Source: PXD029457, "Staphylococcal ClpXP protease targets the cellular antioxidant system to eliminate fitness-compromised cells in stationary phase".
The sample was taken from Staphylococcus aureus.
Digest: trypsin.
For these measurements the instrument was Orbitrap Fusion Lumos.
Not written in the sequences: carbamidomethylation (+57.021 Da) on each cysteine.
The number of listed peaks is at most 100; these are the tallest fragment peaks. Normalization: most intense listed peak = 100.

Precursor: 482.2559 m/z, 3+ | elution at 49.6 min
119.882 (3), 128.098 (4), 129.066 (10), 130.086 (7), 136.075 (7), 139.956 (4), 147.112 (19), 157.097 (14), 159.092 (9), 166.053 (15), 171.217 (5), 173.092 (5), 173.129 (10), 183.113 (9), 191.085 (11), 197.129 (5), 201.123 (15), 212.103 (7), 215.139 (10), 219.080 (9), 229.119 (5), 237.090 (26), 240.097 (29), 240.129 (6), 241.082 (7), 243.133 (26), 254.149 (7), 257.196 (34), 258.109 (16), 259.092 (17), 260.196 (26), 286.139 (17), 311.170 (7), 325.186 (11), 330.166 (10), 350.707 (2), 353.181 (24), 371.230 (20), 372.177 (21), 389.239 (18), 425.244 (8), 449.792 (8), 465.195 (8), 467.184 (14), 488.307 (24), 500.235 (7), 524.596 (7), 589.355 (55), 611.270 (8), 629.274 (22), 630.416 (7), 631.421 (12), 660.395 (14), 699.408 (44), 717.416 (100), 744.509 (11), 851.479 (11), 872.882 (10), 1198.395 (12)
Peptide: EQLEEVGATVELK
Estimated confidence: firm
Not ruled out: none
PTMs: none
Formula: C62H105N15O24
Error: +0.1 ppm
Matched intensity: 68%
Bond coverage: 10 of 12
From protein: Large ribosomal subunit protein bL12 (rplL, P66061)
Neutral mass: 1443.746 Da
Residues whose order the peaks leave open: E1-Q2, L3-E4
Ions assigned: 147.112 is y1+ | 260.196 is y2+ | 389.239 is y3+ | 488.307 is y4+ | 589.355 is y5+ | 660.395 is y6+ | 717.416 is y7+ | 258.109 is b2+ | 500.235 is b4+ | 629.274 is b5+ | 130.086 is y1-NH3+ | 371.230 is y3-H2O+ | 699.408 is y7-H2O+ | 240.097 is b2-H2O+ | 241.082 is b2-NH3+ | 353.181 is b3-H2O+ | 611.270 is b5-H2O+ | 129.066 is int GA | 157.097 is int VG | 173.092 is int AT | 173.129 is int TV-CO | 183.113 is int TV-H2O | 201.123 is int TV | 215.139 is int LE-CO | 229.119 is int EV | 243.133 is int LE | 259.092 is int EE | 286.139 is int EVG | 330.166 is int TVE | 372.177 is int LEE